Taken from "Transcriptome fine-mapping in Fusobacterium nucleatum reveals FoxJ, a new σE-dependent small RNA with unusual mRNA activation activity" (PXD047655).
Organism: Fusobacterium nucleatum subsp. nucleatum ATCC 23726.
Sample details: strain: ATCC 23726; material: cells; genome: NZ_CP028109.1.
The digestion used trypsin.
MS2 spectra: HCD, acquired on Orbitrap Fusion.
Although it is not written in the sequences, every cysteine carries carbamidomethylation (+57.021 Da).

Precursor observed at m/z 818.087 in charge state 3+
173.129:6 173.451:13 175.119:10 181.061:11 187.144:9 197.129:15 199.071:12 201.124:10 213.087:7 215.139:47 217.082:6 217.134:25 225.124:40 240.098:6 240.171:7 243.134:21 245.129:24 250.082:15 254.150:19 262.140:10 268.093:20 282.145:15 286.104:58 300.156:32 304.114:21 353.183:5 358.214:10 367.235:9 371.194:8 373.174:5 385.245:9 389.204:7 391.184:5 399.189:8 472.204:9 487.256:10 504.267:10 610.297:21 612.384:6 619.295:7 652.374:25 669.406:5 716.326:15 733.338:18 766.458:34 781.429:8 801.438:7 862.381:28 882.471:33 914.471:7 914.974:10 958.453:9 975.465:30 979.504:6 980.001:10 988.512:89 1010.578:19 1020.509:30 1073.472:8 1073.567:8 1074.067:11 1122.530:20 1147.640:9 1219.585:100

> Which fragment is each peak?
988.512: y18-CH4SO(2+); 215.139: a2; 225.124: b2-H2O; 766.458: y8; 882.471: y16-CH4SO(2+); 300.156: b3; 1020.509: y18(2+); 652.374: y12(2+); 243.134: b2; 1010.578: y10; 282.145: b3-H2O; 175.119: y1; 914.974: y16(2+)+i; 1147.640: y11; 914.471: y16(2+); 612.384: y6; 669.406: y7

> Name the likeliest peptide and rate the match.
ELGIPDYM[+15.9949]VDRHPFPGPGLGIR [0.99]
Likely co-fragmented peptide: ESSLPFIENDLEDK (2+, m/z 818.39): 217.082: b2; 262.140: y2; 304.114: b3; 391.184: y3; 504.267: y4; 619.295: y5; 733.338: y6; 862.381: y7; 975.465: y8; 1122.530: y9; 1219.585: y10